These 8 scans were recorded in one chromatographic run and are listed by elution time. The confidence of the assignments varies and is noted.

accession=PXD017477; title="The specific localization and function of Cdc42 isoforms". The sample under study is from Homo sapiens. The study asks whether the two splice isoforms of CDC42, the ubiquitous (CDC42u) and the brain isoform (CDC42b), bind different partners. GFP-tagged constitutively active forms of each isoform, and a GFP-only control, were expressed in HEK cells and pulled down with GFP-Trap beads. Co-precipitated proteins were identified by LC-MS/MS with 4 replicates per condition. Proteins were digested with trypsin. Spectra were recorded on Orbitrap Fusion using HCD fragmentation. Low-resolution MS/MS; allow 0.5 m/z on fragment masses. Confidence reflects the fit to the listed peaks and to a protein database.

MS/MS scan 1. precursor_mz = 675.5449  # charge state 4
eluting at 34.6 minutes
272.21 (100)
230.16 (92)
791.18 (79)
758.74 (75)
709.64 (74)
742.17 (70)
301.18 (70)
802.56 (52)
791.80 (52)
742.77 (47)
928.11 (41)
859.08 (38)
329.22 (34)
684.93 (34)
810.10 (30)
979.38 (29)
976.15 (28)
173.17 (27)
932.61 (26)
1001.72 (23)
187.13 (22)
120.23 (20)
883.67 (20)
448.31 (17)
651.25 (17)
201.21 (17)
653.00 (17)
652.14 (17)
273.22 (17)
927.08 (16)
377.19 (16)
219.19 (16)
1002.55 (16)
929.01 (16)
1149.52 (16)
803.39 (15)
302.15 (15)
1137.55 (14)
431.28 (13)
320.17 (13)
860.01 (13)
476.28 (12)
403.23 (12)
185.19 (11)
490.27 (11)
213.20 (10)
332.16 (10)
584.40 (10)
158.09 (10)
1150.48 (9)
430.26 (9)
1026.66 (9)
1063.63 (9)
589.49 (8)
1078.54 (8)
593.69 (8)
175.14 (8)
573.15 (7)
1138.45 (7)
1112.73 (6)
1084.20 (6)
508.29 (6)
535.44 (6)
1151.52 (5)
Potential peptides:
1. GGDVFGDTSFLSNHGGS[Phospho]SGSTHRSPR (long shot, 30%)
2. GGDVFGDTSFLSNHGGSS[Phospho]GSTHRSPR (long shot, 25%)
3. GGDVFGDTSFLSNHGGSSGSTHRS[Phospho]PR (long shot, 20%)
4. GGDVFGDTSFLSNHGGSSGS[Phospho]THRSPR (long shot, 15%)
The site of the modification is ambiguous.
From protein: Cdc42 effector protein 1 (CDC42EP1, Q00587)
Annotation under the best match: 175.14 y1, 272.21 y2, 758.74 y14++, 802.56 y15++, 535.44 y15+++, 859.08 y16++, 573.15 y16+++, 932.61 y17++, 976.15 y18++, 1026.66 y19++, 684.93 y19+++, 1112.73 y21++, 742.17 y21+++, 791.18 y22+++, 230.16 b3, 329.22 b4, 476.28 b5, 158.09 y1-NH3, 584.40 y12-H3PO4++, 653.00 y13-H3PO4++, 883.67 y17-H3PO4++, 927.08 y18-H3PO4++, 1063.63 y21-H3PO4++, 1078.54 b11-H2O, 448.31 a5, 120.23 immonium F

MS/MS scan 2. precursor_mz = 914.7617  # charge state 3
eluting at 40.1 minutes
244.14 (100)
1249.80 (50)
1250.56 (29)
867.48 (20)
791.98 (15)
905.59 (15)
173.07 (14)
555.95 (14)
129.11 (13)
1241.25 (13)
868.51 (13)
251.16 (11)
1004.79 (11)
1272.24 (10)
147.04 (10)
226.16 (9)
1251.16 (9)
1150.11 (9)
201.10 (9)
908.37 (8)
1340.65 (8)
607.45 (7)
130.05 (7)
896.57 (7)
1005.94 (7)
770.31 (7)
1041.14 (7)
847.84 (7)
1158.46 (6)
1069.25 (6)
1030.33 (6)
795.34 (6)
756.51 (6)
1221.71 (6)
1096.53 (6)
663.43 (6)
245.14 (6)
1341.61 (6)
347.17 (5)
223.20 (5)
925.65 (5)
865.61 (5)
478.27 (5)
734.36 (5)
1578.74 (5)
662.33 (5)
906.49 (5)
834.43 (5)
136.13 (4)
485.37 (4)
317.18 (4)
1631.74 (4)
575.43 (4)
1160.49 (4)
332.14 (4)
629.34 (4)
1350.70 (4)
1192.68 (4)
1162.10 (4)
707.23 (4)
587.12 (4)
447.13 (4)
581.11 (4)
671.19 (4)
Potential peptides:
1. TVCDWETGHEPFNDPALRGEKDPK picked at isotope +1 (very likely, 90%)
From protein: Cytoplasmic FMR1-interacting protein 1 (CYFIP1, Q7L576)
Annotation: 147.04 y1, 244.14 y2, 555.95 y10++, 1004.79 y18++, 1069.25 y19++, 1162.10 y20++, 201.10 b2, 734.36 b6, 1158.46 b10, 1631.74 b14, 1249.80 b22++, 129.11 y1-H2O, 226.16 y2-H2O, 587.12 b5-H2O, 173.07 a2

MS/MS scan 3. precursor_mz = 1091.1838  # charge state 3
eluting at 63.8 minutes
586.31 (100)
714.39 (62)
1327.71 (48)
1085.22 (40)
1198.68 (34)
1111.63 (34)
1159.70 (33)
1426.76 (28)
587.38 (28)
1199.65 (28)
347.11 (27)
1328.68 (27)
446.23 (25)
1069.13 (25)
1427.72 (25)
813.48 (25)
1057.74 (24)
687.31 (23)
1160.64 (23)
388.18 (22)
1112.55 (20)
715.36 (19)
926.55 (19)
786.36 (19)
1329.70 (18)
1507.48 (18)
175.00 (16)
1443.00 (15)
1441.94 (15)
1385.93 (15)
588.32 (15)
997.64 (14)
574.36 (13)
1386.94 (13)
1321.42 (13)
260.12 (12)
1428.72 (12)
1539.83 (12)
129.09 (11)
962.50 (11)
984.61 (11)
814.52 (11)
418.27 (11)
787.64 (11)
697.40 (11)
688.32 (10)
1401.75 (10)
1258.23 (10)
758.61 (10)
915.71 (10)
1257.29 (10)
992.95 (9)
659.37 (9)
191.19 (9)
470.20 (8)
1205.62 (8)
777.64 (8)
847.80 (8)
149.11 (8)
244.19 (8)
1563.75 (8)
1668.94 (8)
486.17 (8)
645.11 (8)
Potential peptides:
1. MQQLQESLLRDEGTSQEEMESRFELEK picked at isotope +1 (very likely, 85%)
2. another sequence or form (long shot, 15%)
Calculated monoisotopic mass: 3269.5180 Da
Backbone bonds with an ion: 7 of 26
From protein: Sestrin-2 (SESN2, P58004)
Annotation: 1426.76 y11, 1257.29 y21++, 1321.42 y22++, 1385.93 y23++, 260.12 b2, 388.18 b3, 1441.94 b24++, 129.09 y1-H2O, 1085.22 precursor-H2O+++, 1427.72 y11 isotope

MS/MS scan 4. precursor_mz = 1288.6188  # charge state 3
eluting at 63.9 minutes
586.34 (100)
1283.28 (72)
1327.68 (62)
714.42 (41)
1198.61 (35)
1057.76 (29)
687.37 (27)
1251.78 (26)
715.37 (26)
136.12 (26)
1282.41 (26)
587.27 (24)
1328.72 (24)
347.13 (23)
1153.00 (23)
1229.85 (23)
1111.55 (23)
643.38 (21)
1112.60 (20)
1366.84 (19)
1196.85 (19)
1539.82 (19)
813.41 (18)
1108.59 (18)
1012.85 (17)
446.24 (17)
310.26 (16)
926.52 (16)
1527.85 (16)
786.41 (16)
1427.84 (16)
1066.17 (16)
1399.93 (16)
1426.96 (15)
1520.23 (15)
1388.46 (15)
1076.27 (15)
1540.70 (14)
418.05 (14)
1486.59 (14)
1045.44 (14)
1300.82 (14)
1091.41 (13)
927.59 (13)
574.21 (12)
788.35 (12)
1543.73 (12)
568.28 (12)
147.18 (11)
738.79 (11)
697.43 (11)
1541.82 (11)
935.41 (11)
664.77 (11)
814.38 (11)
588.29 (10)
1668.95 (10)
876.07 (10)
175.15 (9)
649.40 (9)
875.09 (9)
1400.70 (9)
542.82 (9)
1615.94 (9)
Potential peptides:
1. YIDQEELNKTKPIWTRN[Deamidated]PDDITQEEYGEFYK (toss-up, 55%)
2. YIDQEELN[Deamidated]KTKPIWTRNPDDITQEEYGEFYK (long shot, 10%)
3. another sequence or form (long shot, 35%)
The site of the modification is ambiguous.
Annotation under the best match: 147.18 y1, 310.26 y2, 586.34 y4, 643.38 y5, 935.41 y7, 1251.78 y20++, 1543.73 y25++, 1196.85 y29+++, 649.40 b5, 1066.17 b17++, 1229.85 b20++, 568.28 y4-H2O, 788.35 y6-H2O, 1327.68 b22-H2O++, 136.12 immonium Y, 587.27 y4 isotope

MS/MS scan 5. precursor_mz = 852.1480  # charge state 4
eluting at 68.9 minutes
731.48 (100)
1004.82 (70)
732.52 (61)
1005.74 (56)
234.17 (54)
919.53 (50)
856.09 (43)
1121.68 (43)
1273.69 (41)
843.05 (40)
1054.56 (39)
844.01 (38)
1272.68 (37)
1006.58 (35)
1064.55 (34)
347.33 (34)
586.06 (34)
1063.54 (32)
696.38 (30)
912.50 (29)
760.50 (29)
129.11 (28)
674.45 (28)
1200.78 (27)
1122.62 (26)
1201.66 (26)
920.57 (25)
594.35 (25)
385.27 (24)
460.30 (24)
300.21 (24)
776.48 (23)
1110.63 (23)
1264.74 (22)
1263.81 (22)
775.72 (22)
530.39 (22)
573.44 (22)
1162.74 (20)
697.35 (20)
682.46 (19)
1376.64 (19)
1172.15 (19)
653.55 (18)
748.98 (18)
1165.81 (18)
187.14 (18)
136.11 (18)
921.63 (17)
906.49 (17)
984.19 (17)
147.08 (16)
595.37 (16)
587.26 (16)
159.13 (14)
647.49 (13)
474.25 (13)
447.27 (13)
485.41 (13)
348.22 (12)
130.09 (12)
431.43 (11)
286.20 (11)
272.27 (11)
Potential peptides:
1. KEAES[+79.9663]CDCLQGFQLTHSLGGGTGSGMGTLLISK (toss-up, 60%)
2. KEAES[+79.9663]CDCLQGFQLTHSLGGGTGSGMGTLLLSK (long shot, 15%)
3. another sequence or form (long shot, 25%)
The sequence fits with Ile and with Leu.
Annotation under the best match: 147.08 y1, 234.17 y2, 347.33 y3, 460.30 y4, 573.44 y5, 674.45 y6, 731.48 y7, 919.53 y9, 1006.58 y10, 1063.54 y11, 530.39 b9++, 594.35 b10++, 760.50 b13++, 653.55 b17+++, 1064.55 b19++, 1121.68 b21++, 1172.15 b22++, 1200.78 b23++, 1272.68 b25++, 129.11 y1-H2O, 647.49 b12-H3PO4++, 1054.56 b32-H3PO4+++, 696.38 b12++ or b20-H3PO4+++, 732.52 y7 isotope, 920.57 y9 isotope

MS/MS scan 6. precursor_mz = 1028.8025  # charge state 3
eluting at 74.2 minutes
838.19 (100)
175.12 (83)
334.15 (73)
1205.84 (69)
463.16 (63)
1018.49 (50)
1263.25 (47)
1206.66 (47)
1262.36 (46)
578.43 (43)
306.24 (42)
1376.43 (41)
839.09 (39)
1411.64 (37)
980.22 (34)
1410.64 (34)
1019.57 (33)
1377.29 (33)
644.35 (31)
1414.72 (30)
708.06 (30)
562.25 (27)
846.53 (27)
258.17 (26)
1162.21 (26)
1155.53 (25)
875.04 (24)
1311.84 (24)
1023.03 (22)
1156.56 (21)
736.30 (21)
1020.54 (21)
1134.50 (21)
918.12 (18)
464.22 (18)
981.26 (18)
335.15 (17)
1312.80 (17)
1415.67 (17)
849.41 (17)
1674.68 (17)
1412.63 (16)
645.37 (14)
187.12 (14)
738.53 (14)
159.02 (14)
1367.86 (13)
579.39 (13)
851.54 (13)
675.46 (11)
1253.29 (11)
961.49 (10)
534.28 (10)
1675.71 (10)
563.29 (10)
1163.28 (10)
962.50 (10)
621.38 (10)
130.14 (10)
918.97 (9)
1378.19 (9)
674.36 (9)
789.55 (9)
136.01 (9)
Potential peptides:
1. FWEVISD[Dehydrated]EHGIDPTGTYHGDSDLQLDR (toss-up, 45%)
2. FWEVISDE[Dehydrated]HGIDPTGTYHGDSDLQLDR (long shot, 25%)
3. FWEVIS[Dehydrated]DEHGIDPTGTYHGDSDLQLDR (long shot, 10%)
4. FWEVISDEHGID[Dehydrated]PTGTYHGDSDLQLDR (long shot, 5%)
The site of the modification is ambiguous.
From protein: Tubulin beta chain (TUBB, P07437)
Annotation under the best match: 175.12 y1, 644.35 y5, 846.53 y7, 961.49 y8, 1018.49 y9, 1155.53 y10, 578.43 y10++, 789.55 y14++, 1674.68 y15, 838.19 y15++, 1162.21 y21++, 1205.84 y22++, 1262.36 y23++, 1311.84 y24++, 1376.43 y25++, 918.12 y25+++, 334.15 b2, 463.16 b3, 562.25 b4, 675.46 b5, 1410.64 b12, 1253.29 y23-H2O++, 306.24 a2, 534.28 a4, 875.04 b16-H2O++ or y24+++, 980.22 y18++ or y26+++, 1023.03 precursor-H2O+++, 136.01 immonium Y, 159.02 immonium W, 464.22 b3 isotope, 645.37 y5 isotope, 1019.57 y9 isotope, 1156.56 y10 isotope, 1411.64 b12 isotope, 1675.71 y15 isotope

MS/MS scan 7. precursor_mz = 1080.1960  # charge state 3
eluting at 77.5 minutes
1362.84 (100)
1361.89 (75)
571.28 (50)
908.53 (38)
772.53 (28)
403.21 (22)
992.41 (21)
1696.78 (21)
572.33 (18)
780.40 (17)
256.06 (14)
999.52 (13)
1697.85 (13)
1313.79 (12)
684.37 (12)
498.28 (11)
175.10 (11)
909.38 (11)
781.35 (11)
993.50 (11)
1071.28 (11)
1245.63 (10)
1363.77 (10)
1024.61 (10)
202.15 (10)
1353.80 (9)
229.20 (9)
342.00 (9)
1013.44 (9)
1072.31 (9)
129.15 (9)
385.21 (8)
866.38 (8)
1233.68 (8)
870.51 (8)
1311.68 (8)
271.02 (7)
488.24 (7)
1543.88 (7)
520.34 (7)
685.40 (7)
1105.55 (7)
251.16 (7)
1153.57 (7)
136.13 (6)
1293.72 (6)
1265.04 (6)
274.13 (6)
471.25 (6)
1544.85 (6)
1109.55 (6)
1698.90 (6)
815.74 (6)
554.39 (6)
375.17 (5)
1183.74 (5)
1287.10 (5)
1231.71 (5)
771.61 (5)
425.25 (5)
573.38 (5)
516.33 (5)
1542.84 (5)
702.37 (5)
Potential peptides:
1. SSVELPPYSGTVLCGTQAVDKLPDGQEYQR picked at isotope +1 (toss-up, 60%)
2. SSVELPPYSGTVLCGTQ[+0.9840]AVDKLPDGQEYQR (long shot, 25%)
3. another sequence or form (long shot, 15%)
Deamidation and a 13C precursor both add about 1 Da.
From protein: Ubiquitin carboxyl-terminal hydrolase 10 (USP10, Q14694)
Annotation under the best match: 780.40 y6, 992.41 y8, 1105.55 y9, 1233.68 y10, 1361.89 y25++, 908.53 y25+++, 274.13 b3, 403.21 b4, 202.15 b4++, 516.33 b5, 256.06 b3-H2O, 385.21 b4-H2O, 498.28 b5-H2O, 999.52 b10-H2O, 375.17 a4, 488.24 a5, 175.10 y1 or b2, 136.13 immonium Y, 781.35 y6 isotope, 993.50 y8 isotope

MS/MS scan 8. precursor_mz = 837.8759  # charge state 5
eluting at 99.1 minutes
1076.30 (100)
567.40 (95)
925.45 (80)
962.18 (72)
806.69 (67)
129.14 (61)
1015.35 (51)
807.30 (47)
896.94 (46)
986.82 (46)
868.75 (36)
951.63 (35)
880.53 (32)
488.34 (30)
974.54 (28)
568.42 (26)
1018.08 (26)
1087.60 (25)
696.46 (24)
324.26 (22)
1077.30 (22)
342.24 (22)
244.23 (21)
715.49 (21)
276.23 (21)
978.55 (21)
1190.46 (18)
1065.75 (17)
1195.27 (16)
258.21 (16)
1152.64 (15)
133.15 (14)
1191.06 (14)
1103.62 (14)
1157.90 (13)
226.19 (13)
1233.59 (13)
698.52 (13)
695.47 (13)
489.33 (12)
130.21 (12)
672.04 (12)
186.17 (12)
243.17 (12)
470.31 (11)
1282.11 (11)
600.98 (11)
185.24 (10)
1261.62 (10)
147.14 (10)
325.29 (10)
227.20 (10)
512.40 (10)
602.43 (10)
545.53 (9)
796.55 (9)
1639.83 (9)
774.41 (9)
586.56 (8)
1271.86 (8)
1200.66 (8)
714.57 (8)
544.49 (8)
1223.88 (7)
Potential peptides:
1. KNVFIIGATN[Deamidated]RPDIIDPAILRPGRLDQLIYIPLPDEK (toss-up, 50%)
2. KNVFIIGATNRPDIIDPAILRPGRLDQ[Deamidated]LIYIPLPDEK (long shot, 15%)
3. KNVFIIGATNRPDIIDPAILRPGRLDQLIYIPLPDEK picked at isotope +1 (long shot, 5%)
4. another sequence or form (long shot, 30%)
Annotation under the best match: 147.14 y1, 276.23 y2, 488.34 y4, 974.54 y8, 1087.60 y9, 544.49 y9++, 1200.66 y10, 600.98 y10++, 806.69 y21+++, 1282.11 y34+++, 243.17 b2, 342.24 b3, 602.43 b5, 715.49 b6, 714.57 b13++, 129.14 y1-H2O, 258.21 y2-H2O, 470.31 y4-H2O, 226.19 b2-NH3, 324.26 b3-H2O, 698.52 y6 or b6-NH3